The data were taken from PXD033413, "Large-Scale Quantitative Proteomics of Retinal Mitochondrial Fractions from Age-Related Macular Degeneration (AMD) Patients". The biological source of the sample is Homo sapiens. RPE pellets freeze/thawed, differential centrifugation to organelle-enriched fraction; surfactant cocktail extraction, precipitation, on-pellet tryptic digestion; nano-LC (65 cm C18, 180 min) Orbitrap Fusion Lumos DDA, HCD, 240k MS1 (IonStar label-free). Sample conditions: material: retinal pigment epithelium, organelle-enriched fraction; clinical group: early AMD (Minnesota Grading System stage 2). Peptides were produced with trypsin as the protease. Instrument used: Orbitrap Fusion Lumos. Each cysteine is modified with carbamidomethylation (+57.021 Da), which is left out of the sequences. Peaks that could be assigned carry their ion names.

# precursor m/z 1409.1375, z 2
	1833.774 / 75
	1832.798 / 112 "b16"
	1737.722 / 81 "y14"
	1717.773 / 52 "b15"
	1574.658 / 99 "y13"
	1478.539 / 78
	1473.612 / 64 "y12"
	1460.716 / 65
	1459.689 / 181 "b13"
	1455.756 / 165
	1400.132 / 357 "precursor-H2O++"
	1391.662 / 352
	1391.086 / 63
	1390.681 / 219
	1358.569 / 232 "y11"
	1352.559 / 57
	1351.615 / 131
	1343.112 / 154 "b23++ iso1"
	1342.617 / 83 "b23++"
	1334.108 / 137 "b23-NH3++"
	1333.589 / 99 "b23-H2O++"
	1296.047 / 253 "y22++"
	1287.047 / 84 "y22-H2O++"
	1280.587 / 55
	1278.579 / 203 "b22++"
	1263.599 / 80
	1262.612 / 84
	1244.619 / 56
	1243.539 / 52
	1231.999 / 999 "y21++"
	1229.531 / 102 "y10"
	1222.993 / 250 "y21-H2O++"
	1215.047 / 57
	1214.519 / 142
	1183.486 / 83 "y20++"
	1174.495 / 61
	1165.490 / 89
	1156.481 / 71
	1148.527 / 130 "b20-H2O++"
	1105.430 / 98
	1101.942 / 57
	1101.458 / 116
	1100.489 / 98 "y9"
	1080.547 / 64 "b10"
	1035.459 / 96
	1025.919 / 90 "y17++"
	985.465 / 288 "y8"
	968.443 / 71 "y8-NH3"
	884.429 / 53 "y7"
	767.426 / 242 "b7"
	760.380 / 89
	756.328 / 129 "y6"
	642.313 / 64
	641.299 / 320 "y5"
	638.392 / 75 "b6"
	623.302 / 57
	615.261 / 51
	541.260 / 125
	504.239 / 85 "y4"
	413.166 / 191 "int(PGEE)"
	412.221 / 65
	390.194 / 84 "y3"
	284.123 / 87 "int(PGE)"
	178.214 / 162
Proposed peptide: LLKPGEEPSEYTDEEDTKDHNKQD, 0.99
PTMs: none
Theoretical neutral mass: 2816.2624 Da
Intensity explained: 66%
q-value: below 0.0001
Order taken from the database: G5-E6, P8-E10